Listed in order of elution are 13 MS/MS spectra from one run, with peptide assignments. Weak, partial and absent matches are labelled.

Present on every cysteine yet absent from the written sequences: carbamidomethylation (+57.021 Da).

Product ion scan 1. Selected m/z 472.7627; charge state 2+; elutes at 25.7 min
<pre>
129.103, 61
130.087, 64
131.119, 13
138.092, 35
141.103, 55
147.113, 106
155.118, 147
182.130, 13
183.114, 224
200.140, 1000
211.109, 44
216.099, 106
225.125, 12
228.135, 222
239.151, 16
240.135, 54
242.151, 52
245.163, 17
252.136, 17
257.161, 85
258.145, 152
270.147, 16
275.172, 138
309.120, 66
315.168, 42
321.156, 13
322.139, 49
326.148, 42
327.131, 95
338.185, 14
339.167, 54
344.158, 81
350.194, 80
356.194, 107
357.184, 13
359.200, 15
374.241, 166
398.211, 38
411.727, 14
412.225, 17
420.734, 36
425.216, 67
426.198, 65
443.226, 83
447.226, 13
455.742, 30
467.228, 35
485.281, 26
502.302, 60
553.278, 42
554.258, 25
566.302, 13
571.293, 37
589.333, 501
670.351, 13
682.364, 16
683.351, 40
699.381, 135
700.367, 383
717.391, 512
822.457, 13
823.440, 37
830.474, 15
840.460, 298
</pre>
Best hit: NLQSQVQK - 99%
Chemical formula: C39H69N13O14
Theoretical neutral mass: 943.5087 Da
Protein's organism: Homo sapiens
Assignments:
ion	m/z
y1-H2O	129.103
y1-NH3	130.087
y1	147.113
a2	200.140
b2-NH3	211.109
internal QS	216.099
b2	228.135
internal LQ	242.151
y2-H2O	257.161
y2-NH3	258.145
y2	275.172
internal SQV	315.168
internal QSQ-H2O	326.148
b3-H2O	338.185
b3-NH3	339.167
internal QSQ	344.158
y6-H2O++	350.194
b3	356.194
y6++	359.200
y3	374.241
b4-H2O	425.216
b4-NH3	426.198
b4	443.226
y4	502.302
b5-H2O	553.278
b5-NH3	554.258
y5	589.333
b6	670.351
y6-H2O	699.381
y6-NH3	700.367
y6	717.391
y7	830.474

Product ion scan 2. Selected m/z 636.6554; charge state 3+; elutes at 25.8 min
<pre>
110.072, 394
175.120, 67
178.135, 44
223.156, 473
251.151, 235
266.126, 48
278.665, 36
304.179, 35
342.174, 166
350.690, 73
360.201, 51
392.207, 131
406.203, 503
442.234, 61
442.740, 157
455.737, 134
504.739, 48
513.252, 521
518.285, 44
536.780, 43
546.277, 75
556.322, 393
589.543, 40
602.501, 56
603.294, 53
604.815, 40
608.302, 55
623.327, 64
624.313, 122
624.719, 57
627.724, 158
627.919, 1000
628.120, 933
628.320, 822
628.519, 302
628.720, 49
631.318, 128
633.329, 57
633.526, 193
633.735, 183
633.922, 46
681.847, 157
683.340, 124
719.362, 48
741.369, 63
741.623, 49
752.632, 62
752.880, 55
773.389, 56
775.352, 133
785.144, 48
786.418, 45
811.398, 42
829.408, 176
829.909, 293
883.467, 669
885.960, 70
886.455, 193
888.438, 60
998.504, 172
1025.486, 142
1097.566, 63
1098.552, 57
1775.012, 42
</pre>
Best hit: HIASHHQVDPTEPVGGAR - 99%
Chemical formula: C81H126N28O26
Theoretical neutral mass: 1906.9398 Da
Protein's organism: Homo sapiens
Assignments:
ion	m/z
Imm-H	110.072
y1	175.120
a2	223.156
b2	251.151
internal HQ	266.126
y6++	278.665
b3-H2O	304.179
b6++	342.174
y4	360.201
b7++	406.203
y9++	442.234
b8++	455.737
b9-NH3++	504.739
b9++	513.252
a5	518.285
b5	546.277
y6	556.322
b11-H2O++	603.294
y13++	681.847
b6	683.340
y14-H2O++	741.369
y8	786.418
b7	811.398
y16++	829.408
y16++ isotope	829.909
y9	883.467
y17++	885.960
y10	998.504
b9	1025.486
y11	1097.566

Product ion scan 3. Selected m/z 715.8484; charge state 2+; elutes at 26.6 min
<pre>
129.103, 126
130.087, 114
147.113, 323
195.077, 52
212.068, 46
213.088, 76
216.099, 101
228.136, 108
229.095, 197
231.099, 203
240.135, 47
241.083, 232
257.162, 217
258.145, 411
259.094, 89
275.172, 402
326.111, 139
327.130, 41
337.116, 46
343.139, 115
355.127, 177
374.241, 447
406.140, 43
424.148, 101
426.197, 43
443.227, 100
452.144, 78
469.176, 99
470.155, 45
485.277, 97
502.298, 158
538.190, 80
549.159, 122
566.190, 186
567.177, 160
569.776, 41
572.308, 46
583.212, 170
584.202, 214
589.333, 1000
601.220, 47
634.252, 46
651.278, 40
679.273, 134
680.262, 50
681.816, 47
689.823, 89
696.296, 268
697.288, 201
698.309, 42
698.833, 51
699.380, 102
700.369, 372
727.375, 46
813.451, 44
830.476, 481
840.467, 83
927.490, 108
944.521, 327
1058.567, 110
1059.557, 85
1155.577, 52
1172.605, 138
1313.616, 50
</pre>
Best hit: EENNNLQSQVQK - 99%
Chemical formula: C57H95N19O24
Theoretical neutral mass: 1429.6797 Da
Protein's organism: Homo sapiens
Assignments:
ion	m/z
y1-H2O	129.103
y1-NH3	130.087
y1	147.113
internal QS	216.099
internal NL	228.136
internal NN	229.095
a2	231.099
b2-H2O	241.083
y2-H2O	257.162
y2-NH3	258.145
b2	259.094
y2	275.172
internal NNN	343.139
b3-H2O	355.127
y3	374.241
internal NLQS	443.227
b4-NH3	470.155
y4-NH3	485.277
y4	502.298
y5-NH3	572.308
b5-H2O	583.212
b5-NH3	584.202
y5	589.333
b5	601.220
b6-H2O	696.296
b6-NH3	697.288
y6-H2O	699.380
y6-NH3	700.369
y7-NH3	813.451
y7	830.476
y8-NH3	927.490
y8	944.521
y9	1058.567
y10-NH3	1155.577
y10	1172.605

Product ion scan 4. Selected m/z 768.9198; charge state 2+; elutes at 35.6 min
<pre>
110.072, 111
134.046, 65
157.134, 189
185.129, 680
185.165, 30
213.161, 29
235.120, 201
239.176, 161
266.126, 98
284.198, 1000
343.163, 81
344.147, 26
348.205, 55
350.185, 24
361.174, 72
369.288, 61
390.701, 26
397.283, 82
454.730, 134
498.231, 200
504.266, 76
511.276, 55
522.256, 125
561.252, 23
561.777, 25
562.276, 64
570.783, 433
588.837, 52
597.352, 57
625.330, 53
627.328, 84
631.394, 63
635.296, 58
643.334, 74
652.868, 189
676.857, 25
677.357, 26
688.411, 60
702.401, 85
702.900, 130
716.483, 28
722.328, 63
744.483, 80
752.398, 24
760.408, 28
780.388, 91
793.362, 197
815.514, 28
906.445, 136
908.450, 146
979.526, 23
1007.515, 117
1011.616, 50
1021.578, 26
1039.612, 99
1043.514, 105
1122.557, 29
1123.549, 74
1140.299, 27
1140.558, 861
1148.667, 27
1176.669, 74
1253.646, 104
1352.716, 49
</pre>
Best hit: ALVLPHIASHHQVD - 99%
Chemical formula: C69H109N21O19
Theoretical neutral mass: 1535.8209 Da
Protein's organism: Homo sapiens
Assignments:
ion	m/z
Imm-H	110.072
y1	134.046
a2	157.134
b2	185.129
internal LV-CO	185.165
internal LV	213.161
internal PH	235.120
internal HQ	266.126
b3	284.198
y3-H2O	343.163
y3-NH3	344.147
internal LPH	348.205
y3	361.174
a4	369.288
b4	397.283
y4	498.231
y9++	522.256
y10-H2O++	561.777
y10-NH3++	562.276
y10++	570.783
b11++	588.837
y11++	627.328
b6	631.394
y5	635.296
internal PHIASH	643.334
b12++	652.868
y12++	676.857
y12++ isotope	677.357
b13++	702.401
b13++ isotope	702.900
a7	716.483
y6	722.328
b7	744.483
prec-NH3++	760.408
y7	793.362
b8	815.514
y8	906.445
a10	1011.616
b10	1039.612
y9	1043.514
y10-H2O	1122.557
y10-NH3	1123.549
y10	1140.558
a11	1148.667
b11	1176.669
y11	1253.646
y12	1352.716

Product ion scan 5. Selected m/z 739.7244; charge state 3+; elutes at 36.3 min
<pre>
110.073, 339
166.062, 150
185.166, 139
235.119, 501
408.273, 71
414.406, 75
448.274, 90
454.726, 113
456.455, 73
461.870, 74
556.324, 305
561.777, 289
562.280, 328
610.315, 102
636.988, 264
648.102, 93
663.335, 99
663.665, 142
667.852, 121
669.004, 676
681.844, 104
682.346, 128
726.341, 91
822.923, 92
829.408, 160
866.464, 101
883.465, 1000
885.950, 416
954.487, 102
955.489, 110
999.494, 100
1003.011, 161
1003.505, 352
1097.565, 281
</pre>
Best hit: VLPHIASHHQVDPTEPVGGAR - 90%
Chemical formula: C97H153N31O29
Theoretical neutral mass: 2216.1450 Da
Protein's organism: Homo sapiens
Assignments:
ion	m/z
Imm-H	110.073
a2	185.166
internal PH	235.119
y6	556.324
b12++	667.852
y19+++	669.004
y13++	681.844
y13++ isotope	682.346
b15-NH3++	822.923
y16++	829.408
y9	883.465
y17++	885.950
y18++	954.487
y19++	1003.011
y19++ isotope	1003.505
y11	1097.565

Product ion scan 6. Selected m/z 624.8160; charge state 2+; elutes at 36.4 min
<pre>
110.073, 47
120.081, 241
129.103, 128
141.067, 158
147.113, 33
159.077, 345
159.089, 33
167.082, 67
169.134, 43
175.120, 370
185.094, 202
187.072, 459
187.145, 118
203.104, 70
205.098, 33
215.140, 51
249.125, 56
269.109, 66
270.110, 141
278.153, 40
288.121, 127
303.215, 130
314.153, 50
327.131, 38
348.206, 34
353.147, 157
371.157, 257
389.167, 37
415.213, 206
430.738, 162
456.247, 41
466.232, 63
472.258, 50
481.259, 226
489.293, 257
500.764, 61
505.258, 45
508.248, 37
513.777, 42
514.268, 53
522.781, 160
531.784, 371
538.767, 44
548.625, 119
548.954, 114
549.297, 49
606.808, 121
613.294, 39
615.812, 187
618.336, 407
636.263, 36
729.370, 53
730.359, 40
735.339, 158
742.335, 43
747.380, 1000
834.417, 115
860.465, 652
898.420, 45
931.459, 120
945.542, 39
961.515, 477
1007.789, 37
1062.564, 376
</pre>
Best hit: GETTLEEWKR - 99%
Chemical formula: C54H85N15O19
Theoretical neutral mass: 1247.6146 Da
Protein's organism: Homo sapiens
Assignments:
ion	m/z
a2	159.077
Imm-W	159.089
y1	175.120
internal TT-H2O	185.094
b2	187.072
internal TL-CO	187.145
internal TT	203.104
internal TL	215.140
b3-H2O	270.110
b3	288.121
y2	303.215
b4-H2O	371.157
b4	389.167
y6++	430.738
y7++	481.259
y3	489.293
y8-H2O++	522.781
y8++	531.784
b6-H2O	613.294
prec-H2O++	615.812
y4	618.336
y5-H2O	729.370
y5-NH3	730.359
b7-H2O	742.335
y5	747.380
y6	860.465
y7	961.515
y8	1062.564

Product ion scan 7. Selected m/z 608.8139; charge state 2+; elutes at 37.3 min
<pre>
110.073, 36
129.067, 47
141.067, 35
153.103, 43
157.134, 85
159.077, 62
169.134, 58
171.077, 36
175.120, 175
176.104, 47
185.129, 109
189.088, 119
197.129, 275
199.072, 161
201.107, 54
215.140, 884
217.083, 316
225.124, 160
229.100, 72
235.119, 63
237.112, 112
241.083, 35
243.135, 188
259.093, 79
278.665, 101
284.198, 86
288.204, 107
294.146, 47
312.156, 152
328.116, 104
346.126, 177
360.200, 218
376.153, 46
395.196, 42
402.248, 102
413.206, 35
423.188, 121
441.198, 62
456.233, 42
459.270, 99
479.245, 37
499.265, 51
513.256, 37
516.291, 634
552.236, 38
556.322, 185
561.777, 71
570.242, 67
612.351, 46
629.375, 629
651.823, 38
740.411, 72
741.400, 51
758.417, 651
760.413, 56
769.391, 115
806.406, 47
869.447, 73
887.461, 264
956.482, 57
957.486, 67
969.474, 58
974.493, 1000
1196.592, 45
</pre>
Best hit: ELSEEINNLR - 99%
Chemical formula: C50H85N15O20
Theoretical neutral mass: 1215.6095 Da
Protein's organism: Homo sapiens
Assignments:
ion	m/z
y1	175.120
internal SE-CO	189.088
internal SE-H2O	199.072
a2	215.140
internal SE	217.083
b2-H2O	225.124
internal EE-H2O	241.083
b2	243.135
internal EE	259.093
y2	288.204
b3-H2O	312.156
internal SEE-H2O	328.116
internal SEE	346.126
y3	402.248
b4-H2O	441.198
y4-NH3	499.265
y4	516.291
b5-H2O	570.242
y5-NH3	612.351
y5	629.375
y6-H2O	740.411
y6	758.417
y7-H2O	869.447
y7	887.461
y8-H2O	956.482
y8-H2O isotope	957.486
y8	974.493

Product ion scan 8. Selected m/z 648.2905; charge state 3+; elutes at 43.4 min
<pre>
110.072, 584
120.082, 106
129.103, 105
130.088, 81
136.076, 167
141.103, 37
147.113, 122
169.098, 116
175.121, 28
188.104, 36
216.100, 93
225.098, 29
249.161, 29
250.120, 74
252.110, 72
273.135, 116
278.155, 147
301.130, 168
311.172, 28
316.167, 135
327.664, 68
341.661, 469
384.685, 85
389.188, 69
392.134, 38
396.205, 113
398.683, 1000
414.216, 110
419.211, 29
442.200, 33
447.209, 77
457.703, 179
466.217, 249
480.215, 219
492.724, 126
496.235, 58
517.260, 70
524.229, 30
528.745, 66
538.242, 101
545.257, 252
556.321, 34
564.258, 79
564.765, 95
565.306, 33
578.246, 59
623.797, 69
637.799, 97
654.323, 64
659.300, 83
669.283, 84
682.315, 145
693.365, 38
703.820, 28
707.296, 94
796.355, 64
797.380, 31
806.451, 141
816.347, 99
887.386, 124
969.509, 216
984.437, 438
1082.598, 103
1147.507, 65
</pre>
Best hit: HYLMHNYPAFMMEMK - 99%
Chemical formula: C88H127N21O21S4
Theoretical neutral mass: 1941.8398 Da
Protein's organism: Homo sapiens
Assignments:
ion	m/z
Imm-H	110.072
Imm-F	120.082
y1-H2O	129.103
y1-NH3	130.088
Imm-Y	136.076
internal PA-CO	141.103
y1	147.113
internal PA	169.098
internal HN	252.110
b4++	273.135
y2	278.155
b2	301.130
internal PAF	316.167
b5++	341.661
y3-H2O	389.188
internal MME	392.134
b3-H2O	396.205
b6++	398.683
b3	414.216
internal PAFM	447.209
b7++	480.215
y8++	492.724
internal LMHN	496.235
a4	517.260
b8++	528.745
y4	538.242
b4	545.257
b9++	564.258
b9++ isotope	564.765
internal PAFMM	578.246
b10++	637.799
a5	654.323
y5	669.283
b5	682.315
internal PAFMME	707.296
b6	796.355
y6	816.347
y7	887.386
y8	984.437
y9	1147.507

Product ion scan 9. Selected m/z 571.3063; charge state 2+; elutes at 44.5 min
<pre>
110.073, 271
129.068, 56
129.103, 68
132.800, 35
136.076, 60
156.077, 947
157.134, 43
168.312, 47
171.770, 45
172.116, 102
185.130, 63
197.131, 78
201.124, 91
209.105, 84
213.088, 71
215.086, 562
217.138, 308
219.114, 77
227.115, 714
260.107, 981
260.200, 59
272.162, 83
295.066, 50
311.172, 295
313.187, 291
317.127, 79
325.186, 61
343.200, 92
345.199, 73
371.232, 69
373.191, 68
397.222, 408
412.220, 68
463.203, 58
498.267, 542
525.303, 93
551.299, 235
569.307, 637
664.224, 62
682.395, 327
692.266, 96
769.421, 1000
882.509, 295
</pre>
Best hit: GAMLSLATGLAH - 99%
Chemical formula: C49H84N14O15S
Theoretical neutral mass: 1140.5961 Da
Protein's organism: Homo sapiens
Assignments:
ion	m/z
Imm-H	110.073
b2	129.068
y1	156.077
internal LA-CO	157.134
internal LA	185.130
internal LS	201.124
y2-H2O	209.105
y2	227.115
b3	260.107
internal SLA	272.162
internal LATG	343.200
a4	345.199
b4	373.191
y4	397.222
y5	498.267
y6-H2O	551.299
y6	569.307
y7	682.395
y8	769.421
y9	882.509

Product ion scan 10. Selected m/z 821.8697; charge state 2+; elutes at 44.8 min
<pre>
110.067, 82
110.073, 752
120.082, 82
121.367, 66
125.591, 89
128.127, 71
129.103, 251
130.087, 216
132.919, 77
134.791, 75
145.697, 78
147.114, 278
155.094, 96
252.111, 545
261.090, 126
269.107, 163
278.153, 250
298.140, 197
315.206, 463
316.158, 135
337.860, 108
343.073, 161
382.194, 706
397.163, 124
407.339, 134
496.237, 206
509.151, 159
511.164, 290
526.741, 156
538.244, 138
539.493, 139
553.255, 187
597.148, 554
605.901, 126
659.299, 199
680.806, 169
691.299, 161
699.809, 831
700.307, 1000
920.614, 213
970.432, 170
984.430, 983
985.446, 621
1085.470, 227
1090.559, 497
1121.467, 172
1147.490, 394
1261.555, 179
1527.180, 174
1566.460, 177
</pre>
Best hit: LMHNYPAFMMEMK - 99%
Chemical formula: C73H111N17O18S4
Theoretical neutral mass: 1641.7176 Da
Protein's organism: Homo sapiens
Assignments:
ion	m/z
Imm-H	110.073
Imm-F	120.082
y1-H2O	129.103
y1-NH3	130.087
y1	147.114
internal HN	252.111
internal ME	261.090
internal MH	269.107
y2	278.153
b3	382.194
b4	496.237
y4	538.244
b9++	553.255
b5	659.299
y11-NH3++	691.299
y11++	699.809
y11++ isotope	700.307
y8	984.430
y9	1147.490
y10	1261.555

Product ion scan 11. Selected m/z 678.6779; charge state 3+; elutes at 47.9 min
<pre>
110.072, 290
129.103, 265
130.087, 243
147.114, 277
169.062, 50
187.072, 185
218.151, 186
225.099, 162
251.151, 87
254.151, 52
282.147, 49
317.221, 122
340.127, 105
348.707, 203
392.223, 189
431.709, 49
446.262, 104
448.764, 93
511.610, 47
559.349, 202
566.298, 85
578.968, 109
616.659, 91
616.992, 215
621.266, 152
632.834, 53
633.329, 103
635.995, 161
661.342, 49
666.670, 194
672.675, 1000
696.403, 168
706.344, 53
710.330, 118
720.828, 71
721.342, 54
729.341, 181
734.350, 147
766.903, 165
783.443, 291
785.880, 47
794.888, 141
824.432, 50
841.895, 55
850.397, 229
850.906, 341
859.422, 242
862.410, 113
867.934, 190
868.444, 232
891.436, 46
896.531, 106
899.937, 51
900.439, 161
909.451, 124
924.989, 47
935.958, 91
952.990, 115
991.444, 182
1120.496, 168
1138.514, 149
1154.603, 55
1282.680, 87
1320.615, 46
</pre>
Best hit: EGLSDHIQEELSHLEVAK - 99%
Chemical formula: C87H140N24O32
Theoretical neutral mass: 2033.0065 Da
Protein's organism: Homo sapiens
Assignments:
ion	m/z
Imm-H	110.072
y1-H2O	129.103
y1-NH3	130.087
y1	147.114
b2-H2O	169.062
b2	187.072
y2	218.151
internal SH	225.099
internal HI	251.151
b3-H2O	282.147
y3	317.221
internal SDH	340.127
y6++	348.707
y7++	392.223
b8-H2O++	431.709
y4	446.262
y8++	448.764
y5	559.349
y15+++	578.968
y16+++	616.659
b6-H2O	621.266
y11-H2O++	632.834
y11-NH3++	633.329
prec-H2O+++	672.675
y6	696.403
b13-H2O++	729.341
b7-H2O	734.350
y13++	766.903
y7	783.443
b14-H2O++	785.880
b14++	794.888
y14++	824.432
b15-H2O++	850.397
b15-NH3++	850.906
b15++	859.422
b8-H2O	862.410
y15++	867.934
y8	896.531
b16-H2O++	899.937
b16-NH3++	900.439
b17-NH3++	935.958
y17++	952.990
b9-H2O	991.444
b10-H2O	1120.496
b10	1138.514
y10	1154.603
y11	1282.680
b12-H2O	1320.615

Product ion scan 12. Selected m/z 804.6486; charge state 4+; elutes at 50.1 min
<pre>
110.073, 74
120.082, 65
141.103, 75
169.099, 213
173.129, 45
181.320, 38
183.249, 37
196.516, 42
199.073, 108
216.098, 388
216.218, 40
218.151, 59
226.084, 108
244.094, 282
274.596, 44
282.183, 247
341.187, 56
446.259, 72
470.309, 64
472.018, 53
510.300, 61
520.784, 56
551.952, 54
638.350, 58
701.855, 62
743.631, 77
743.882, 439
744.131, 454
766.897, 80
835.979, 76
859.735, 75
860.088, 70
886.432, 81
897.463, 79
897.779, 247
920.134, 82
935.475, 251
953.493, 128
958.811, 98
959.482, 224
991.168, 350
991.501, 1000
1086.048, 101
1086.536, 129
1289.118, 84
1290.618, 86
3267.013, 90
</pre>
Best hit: NEPALIDQYHEGLSDHIQEELSHLEVAK picked at isotope +1 - 85%
Chemical formula: C140H216N38O49
Theoretical neutral mass: 3213.5578 Da
Protein's organism: Homo sapiens
Assignments:
ion	m/z
Imm-H	110.073
a2	216.098
y2	218.151
b2-H2O	226.084
b2	244.094
internal PAL	282.183
y4	446.259
b6	638.350
y26++++	743.631
y26++++ isotope	743.882
y26++++ 2nd isotope	744.131
y13++	766.897
y22+++	859.735
y25+++	958.811
y26+++	991.168
y26+++ isotope	991.501
y19++	1086.048
y22++	1289.118

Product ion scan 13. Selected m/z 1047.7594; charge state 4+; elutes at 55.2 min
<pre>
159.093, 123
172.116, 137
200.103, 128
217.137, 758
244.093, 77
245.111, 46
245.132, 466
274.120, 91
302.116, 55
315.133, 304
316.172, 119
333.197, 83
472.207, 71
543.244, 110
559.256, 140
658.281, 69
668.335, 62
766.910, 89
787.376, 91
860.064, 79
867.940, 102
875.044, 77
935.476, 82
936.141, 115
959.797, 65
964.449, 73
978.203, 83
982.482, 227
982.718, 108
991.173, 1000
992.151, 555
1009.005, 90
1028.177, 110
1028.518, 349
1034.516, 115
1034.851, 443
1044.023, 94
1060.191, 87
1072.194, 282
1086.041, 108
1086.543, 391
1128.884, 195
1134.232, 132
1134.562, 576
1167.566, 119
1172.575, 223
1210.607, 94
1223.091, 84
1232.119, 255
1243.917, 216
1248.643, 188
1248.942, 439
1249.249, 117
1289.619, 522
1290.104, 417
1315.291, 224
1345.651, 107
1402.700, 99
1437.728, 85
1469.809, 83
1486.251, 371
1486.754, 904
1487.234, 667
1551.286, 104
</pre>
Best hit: MIAQDLDWNEPALIDQYHEGLSDHIQEELSHLEVAK picked at isotope +1 - 45%; alternatively MIAQDLDWNEPALIDQ(deam)YHEGLSDHIQEELSHLEVAK - 30%; alternatively MIAQDLDWNEPALIDQYHEGLSDHIQ(deam)EELSHLEVAK - 10%
Protein's organism: Homo sapiens
Assignments under the best match:
ion	m/z
Imm-W	159.093
a2	217.137
b2	245.132
internal AQD	315.133
b3	316.172
internal QDLD	472.207
b5	559.256
y13++	766.910
b7	787.376
y15++	867.940
y26+++	991.173
y18-NH3++	1009.005
y28+++	1072.194
y19++	1086.041
y19++ isotope	1086.543
y29+++	1134.232
y29+++ isotope	1134.562
y20++	1167.566
y30+++	1172.575
y21-NH3++	1223.091
y23++	1345.651
y25++	1437.728
y26++	1486.251
y26++ isotope	1486.754

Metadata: organism=Homo sapiens. Fragmentation: HCD.